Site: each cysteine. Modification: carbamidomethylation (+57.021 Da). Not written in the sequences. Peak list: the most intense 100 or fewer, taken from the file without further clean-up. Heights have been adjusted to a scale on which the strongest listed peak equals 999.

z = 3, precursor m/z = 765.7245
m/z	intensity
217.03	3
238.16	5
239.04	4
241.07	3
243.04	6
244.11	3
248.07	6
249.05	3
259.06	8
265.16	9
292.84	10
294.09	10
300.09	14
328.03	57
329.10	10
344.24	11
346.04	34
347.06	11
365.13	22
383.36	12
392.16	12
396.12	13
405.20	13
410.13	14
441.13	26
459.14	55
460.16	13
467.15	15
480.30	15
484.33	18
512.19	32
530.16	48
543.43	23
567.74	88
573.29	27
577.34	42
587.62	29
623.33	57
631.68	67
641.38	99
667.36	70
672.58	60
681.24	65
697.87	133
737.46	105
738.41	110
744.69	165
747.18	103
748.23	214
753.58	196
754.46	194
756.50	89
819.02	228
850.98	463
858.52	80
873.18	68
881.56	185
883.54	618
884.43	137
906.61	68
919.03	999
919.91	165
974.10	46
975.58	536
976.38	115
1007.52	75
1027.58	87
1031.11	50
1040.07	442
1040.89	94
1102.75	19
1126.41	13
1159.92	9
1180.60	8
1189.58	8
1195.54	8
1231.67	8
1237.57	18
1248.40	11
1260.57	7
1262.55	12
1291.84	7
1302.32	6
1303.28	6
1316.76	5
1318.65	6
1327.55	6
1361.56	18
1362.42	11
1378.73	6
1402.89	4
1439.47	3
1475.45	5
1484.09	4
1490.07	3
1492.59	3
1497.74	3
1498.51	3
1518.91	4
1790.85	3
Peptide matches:
1) DTELAEELLQWFLQEEK[Label:13C(6)15N(2)]R[Label:13C(6)15N(4)]	99%
Error: -1.4 ppm
Backbone bonds with an ion: 8 of 17
Observed mass: 2294.152 Da
Order not fixed by the main ion series: D1-T2, E7-L8, L9-Q10, W11-F12, L13-R18
What each peak is: {"577.34": "y8²⁺", "697.87": "y10²⁺ +LQ", "819.02": "y12²⁺ +EL", "883.54": "y13²⁺ +E", "919.03": "y14²⁺ +A", "975.58": "y15²⁺ +L", "1040.07": "y16²⁺ +E", "346.04": "b3 +DTE", "459.14": "b4 +L", "530.16": "b5 +A", "738.41": "b12²⁺", "1031.11": "y16-H2O²⁺", "328.03": "b3-H2O", "441.13": "b4-H2O", "512.19": "b5-H2O", "641.38": "y9²⁺ or b6-H2O", "460.16": "b4 M+1"}

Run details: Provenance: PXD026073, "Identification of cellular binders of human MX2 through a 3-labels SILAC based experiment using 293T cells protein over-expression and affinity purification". Biological source: Homo sapiens. The sample: strain: 293T; material: cell lysate; extract: streptavidin affinity purification. Enzyme: trypsin. For these measurements the instrument was LTQ Orbitrap Velos. Fragment masses are of low resolution, good to about 0.5 m/z.